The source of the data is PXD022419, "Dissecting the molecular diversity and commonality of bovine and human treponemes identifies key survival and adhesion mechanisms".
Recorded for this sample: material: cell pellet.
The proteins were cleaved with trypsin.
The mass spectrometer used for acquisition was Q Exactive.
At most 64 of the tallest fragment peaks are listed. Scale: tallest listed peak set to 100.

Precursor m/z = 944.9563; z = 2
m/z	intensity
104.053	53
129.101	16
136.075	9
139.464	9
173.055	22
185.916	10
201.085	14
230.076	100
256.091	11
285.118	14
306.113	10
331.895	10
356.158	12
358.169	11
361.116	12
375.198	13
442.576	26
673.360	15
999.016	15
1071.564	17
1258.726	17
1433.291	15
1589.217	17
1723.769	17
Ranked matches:
#1 DGGMAEASVDAVINALNNK (90%)
Molecular formula: C77H129N23O30S
Mass error: -0.8 ppm
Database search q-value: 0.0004
Protein match: Fibronectin type-III domain-containing protein (HMPREF9195_00674, A0AA87NW58)
Protein positions: 365-383
Residues whose order the peaks leave open: D1-G2, A5-V9, D10-I13, N14-L16, N17-K19
Peak annotations:
375.198,y3
673.360,y6
1071.564,y10
173.055,b2
230.076,b3
361.116,b4
129.101,y1-H2O
358.169,y3-NH3
201.085,int AE
104.053,immonium M